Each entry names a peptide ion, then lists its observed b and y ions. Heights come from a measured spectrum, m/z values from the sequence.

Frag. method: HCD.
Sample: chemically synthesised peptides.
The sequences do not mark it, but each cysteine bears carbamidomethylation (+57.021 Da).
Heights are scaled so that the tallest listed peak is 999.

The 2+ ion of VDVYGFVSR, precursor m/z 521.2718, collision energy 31
[
175.119 (340) = y1,
215.103 (607) = b2,
262.151 (159) = y2,
314.171 (239) = b3,
361.219 (74) = y3,
364.690 (41) = y6^2,
477.234 (34) = b4,
508.288 (112) = y4,
534.256 (11) = b5,
565.309 (936) = y5,
681.324 (3) = b6,
728.373 (999) = y6,
827.441 (511) = y7,
942.468 (551) = y8
]

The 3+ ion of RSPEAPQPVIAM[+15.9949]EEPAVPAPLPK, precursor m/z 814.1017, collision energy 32
[
147.113 (98) = y1,
244.140 (62) = b2,
244.166 (342) = y2,
271.140 (17) = b5^2,
357.250 (12) = y3,
383.696 (128) = b7^2,
432.222 (190) = b8^2,
445.279 (71) = y9^2,
454.302 (362) = y4,
470.236 (125) = b4,
481.756 (159) = b9^2,
525.340 (24) = y5,
538.298 (71) = b10^2,
541.273 (382) = b5,
573.817 (125) = b11^2,
574.322 (89) = y11^2,
622.392 (895) = y6,
638.326 (13) = b6,
647.335 (56) = b12^2,
647.839 (41) = y12^2,
711.856 (30) = b13^2,
721.461 (99) = y7,
766.384 (777) = b7,
776.377 (102) = b14^2,
792.498 (68) = y8,
837.960 (11) = y16^2,
860.422 (14) = b16^2,
863.437 (18) = b8,
889.551 (999) = y9,
962.505 (414) = b9,
1018.593 (118) = y10,
1075.589 (275) = b10,
1142.598 (8) = y22^2,
1146.627 (113) = b11,
1147.636 (227) = y11,
1294.671 (35) = y12,
1365.708 (22) = y13,
1478.792 (23) = y14,
1551.747 (39) = b14
]

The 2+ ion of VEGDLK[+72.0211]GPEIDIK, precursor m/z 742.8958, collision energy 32
[
147.113 (999) = y1,
229.118 (376) = b2,
260.197 (223) = y2,
286.140 (207) = b3,
375.224 (199) = y3,
386.198 (73) = b7^2,
401.167 (129) = b4,
514.251 (260) = b5,
693.362 (7) = y12^2,
714.403 (400) = y6,
771.425 (665) = y7,
971.541 (140) = y8,
997.484 (10) = b9,
1084.625 (146) = y9,
1199.652 (46) = y10,
1256.673 (93) = y11
]

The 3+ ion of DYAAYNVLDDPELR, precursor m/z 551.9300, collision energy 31
[
175.119 (325) = y1,
209.126 (27) = y3^2,
257.653 (80) = y4^2,
279.098 (174) = b2,
288.203 (105) = y2,
315.166 (4) = y5^2,
350.135 (214) = b3,
417.246 (41) = y3,
421.172 (163) = b4,
429.222 (105) = y7^2,
514.298 (999) = y4,
584.235 (45) = b5,
629.325 (170) = y5,
698.278 (65) = b6,
744.352 (412) = y6,
797.346 (64) = b7,
857.436 (169) = y7,
956.505 (7) = y8,
1070.548 (46) = y9
]

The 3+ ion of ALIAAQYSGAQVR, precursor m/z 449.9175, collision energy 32
[
175.119 (162) = y1,
185.128 (600) = b2,
274.187 (39) = y2,
298.213 (210) = b3,
309.172 (103) = y6^2,
369.250 (127) = b4,
402.246 (215) = y3,
440.287 (291) = b5,
454.733 (11) = y8^2,
473.283 (169) = y4,
490.251 (46) = y9^2,
525.770 (43) = y10^2,
530.305 (807) = y5,
568.345 (21) = b6,
582.312 (63) = y11^2,
617.337 (999) = y6,
731.409 (9) = b7,
780.400 (190) = y7,
818.441 (20) = b8,
908.458 (58) = y8,
946.499 (46) = b10,
979.496 (91) = y9,
1050.533 (26) = y10
]

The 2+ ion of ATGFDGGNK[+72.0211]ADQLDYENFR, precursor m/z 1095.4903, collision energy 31
[
173.092 (330) = b2,
175.119 (800) = y1,
230.114 (154) = b3,
322.187 (539) = y2,
436.230 (596) = y3,
492.209 (513) = b5,
565.273 (604) = y4,
606.252 (258) = b7,
635.789 (166) = y10^2,
720.295 (139) = b8,
728.336 (677) = y5,
821.379 (88) = y13^2,
843.363 (775) = y6,
907.403 (22) = y15^2,
920.411 (187) = b9,
956.447 (326) = y7,
980.937 (232) = y16^2,
991.448 (83) = b10,
1009.448 (45) = y17^2,
1084.506 (859) = y8,
1106.475 (190) = b11,
1199.533 (999) = y9,
1234.533 (33) = b12,
1270.570 (760) = y10,
1347.618 (22) = b13,
1470.686 (395) = y11,
1584.729 (214) = y12,
1625.708 (27) = b15,
1641.750 (25) = y13,
1698.772 (60) = y14
]

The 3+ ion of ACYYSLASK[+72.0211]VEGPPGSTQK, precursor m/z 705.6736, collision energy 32
[
138.089 (2) = y2^2,
147.113 (162) = y1,
275.171 (78) = y2,
309.166 (32) = y6^2,
357.693 (317) = y7^2,
376.219 (73) = y3,
386.203 (109) = y8^2,
463.251 (89) = y4,
500.259 (40) = y10^2,
520.273 (119) = y5,
600.317 (86) = y11^2,
617.325 (494) = y6,
643.833 (5) = y12^2,
714.378 (840) = y7,
735.894 (8) = y14^2,
749.848 (40) = b13^2,
771.400 (999) = y8,
900.442 (714) = y9,
920.925 (11) = b17^2,
999.511 (366) = y10,
1022.488 (2) = y18^2,
1116.503 (9) = b9,
1199.627 (46) = y11,
1215.571 (12) = b10,
1286.659 (36) = y12,
1344.614 (4) = b11,
1357.696 (14) = y13,
1557.812 (3) = y15
]

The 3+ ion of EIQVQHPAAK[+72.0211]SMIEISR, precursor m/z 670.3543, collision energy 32
[
175.119 (202) = y1,
243.134 (413) = b2,
262.151 (242) = y2,
309.184 (107) = y5^2,
368.193 (35) = b6^2,
371.193 (218) = b3,
374.705 (13) = y6^2,
375.235 (301) = y3,
470.261 (76) = b4,
487.756 (13) = b9^2,
504.278 (879) = y4,
518.279 (35) = y8^2,
598.320 (11) = b5,
617.362 (860) = y5,
631.330 (53) = b11^2,
637.842 (514) = y11^2,
706.372 (338) = y12^2,
735.378 (58) = b6,
748.402 (484) = y6,
753.393 (4) = b13^2,
770.401 (37) = y13^2,
819.935 (294) = y14^2,
832.431 (5) = b7,
835.434 (999) = y7,
874.456 (43) = b15^2,
883.965 (316) = y15^2,
903.468 (22) = b8,
940.507 (43) = y16^2,
974.505 (168) = b9,
1035.550 (100) = y8,
1106.587 (145) = y9,
1177.625 (129) = y10,
1261.654 (19) = b11,
1274.677 (819) = y11,
1392.694 (12) = b12,
1411.736 (34) = y12,
1539.795 (4) = y13
]